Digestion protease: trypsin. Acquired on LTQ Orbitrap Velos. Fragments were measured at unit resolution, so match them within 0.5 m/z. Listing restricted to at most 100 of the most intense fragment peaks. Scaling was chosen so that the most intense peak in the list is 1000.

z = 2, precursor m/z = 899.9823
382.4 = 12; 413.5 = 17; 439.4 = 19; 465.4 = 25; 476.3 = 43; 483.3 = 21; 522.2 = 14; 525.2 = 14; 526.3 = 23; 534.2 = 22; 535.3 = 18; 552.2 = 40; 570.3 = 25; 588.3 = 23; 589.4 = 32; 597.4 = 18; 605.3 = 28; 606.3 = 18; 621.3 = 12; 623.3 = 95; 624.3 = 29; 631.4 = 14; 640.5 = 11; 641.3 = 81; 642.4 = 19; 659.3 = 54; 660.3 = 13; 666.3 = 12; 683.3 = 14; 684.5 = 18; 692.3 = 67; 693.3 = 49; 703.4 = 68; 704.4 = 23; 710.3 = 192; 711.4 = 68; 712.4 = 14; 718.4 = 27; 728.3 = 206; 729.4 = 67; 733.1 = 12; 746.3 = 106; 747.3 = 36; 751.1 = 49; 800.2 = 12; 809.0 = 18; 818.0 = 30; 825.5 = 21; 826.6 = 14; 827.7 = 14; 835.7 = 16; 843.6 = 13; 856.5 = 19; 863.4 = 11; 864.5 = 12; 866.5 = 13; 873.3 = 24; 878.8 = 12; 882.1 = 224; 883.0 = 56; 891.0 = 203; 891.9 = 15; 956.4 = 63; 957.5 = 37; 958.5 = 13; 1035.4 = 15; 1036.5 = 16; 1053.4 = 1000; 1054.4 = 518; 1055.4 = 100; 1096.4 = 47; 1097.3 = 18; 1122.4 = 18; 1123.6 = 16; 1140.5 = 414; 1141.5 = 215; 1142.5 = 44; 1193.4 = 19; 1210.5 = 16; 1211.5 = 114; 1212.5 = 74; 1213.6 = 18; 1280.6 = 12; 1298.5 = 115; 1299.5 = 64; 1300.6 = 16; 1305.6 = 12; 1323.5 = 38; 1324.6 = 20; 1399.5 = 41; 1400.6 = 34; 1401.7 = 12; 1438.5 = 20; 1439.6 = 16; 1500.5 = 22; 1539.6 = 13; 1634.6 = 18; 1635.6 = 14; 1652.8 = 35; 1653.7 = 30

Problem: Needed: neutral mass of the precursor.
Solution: Multiplying (m/z − 1.00728) by 2 gives a neutral mass of 1797.950 Da.

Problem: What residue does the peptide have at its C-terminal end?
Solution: Lysine, symbol K.

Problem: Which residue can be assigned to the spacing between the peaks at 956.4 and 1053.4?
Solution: With a residue mass of 97.1, proline (P) matches the gap of 97.0.

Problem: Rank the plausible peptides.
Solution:
* AGGLTTSASPGPVNIDTIK	99%

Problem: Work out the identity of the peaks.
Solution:
476.3: y4
483.3: b6-H2O
570.3: b7-H2O
588.3: b7
589.4: y5
641.3: b8-H2O
642.4: b8-H2O M+1
659.3: b8
660.3: b8 M+1
703.4: y6
704.4: y6 M+1
728.3: b9-H2O
729.4: b9-H2O M+1
746.3: b9
747.3: b9 M+1
825.5: b10-H2O
826.6: b10-H2O M+1
882.1: b11-H2O or y8-NH3
891.0: precursor-H2O++
956.4: y9
957.5: y9 M+1
1053.4: y10
1054.4: y10 M+1
1096.4: b13
1097.3: b13 M+1
1140.5: y11
1141.5: y11 M+1
1211.5: y12
1212.5: y12 M+1
1298.5: y13
1299.5: y13 M+1
1323.5: b15
1324.6: b15 M+1
1399.5: y14
1400.6: y14 M+1
1500.5: y15

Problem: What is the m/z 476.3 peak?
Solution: m/z 476.3 is assigned as y4, that is, the last 4 residues (DTIK), charge 1+.